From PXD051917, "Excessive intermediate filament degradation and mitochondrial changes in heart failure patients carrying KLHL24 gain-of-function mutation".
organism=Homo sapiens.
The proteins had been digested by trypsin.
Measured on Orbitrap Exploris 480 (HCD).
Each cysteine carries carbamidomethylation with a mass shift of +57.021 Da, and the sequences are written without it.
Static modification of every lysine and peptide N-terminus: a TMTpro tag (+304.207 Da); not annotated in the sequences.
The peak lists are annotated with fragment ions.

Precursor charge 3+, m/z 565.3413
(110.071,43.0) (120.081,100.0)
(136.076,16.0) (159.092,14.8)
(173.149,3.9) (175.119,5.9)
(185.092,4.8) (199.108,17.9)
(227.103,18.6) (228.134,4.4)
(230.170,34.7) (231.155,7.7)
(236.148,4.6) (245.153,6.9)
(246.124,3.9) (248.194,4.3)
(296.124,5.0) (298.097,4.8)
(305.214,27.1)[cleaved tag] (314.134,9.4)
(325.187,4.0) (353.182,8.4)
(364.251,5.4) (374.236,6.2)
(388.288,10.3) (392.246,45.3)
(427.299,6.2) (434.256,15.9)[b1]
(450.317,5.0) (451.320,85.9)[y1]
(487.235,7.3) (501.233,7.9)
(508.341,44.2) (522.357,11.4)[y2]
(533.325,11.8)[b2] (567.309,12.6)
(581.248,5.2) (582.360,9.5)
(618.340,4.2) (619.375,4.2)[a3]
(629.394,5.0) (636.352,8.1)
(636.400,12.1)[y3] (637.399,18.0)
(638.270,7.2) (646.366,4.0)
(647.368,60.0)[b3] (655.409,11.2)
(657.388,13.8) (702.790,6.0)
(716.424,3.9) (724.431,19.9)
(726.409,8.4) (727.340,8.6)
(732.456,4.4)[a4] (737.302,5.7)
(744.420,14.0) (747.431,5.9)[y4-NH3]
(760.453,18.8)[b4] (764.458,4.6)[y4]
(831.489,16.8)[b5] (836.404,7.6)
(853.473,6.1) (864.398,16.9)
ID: EVNLAVQNAK, very high
Modifications: only the fixed ones | Formula: C62[13C]14H130N16[15N]4O22 | Calculated mass: 1693.0020 Da | Bonds covered: 9 of 9 | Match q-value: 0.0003 | From protein: 4-trimethylaminobutyraldehyde dehydrogenase (ALDH9A1, P49189) | Taxon: Homo sapiens | Precursor neutral mass: 1693.002 Da | Residues the ladder does not order: none
Likely co-fragmented peptide: SPPASPESWK (3+, m/z 565.32): y2 637.399, b4 657.388, y3 724.431, b5 744.420, y4 853.473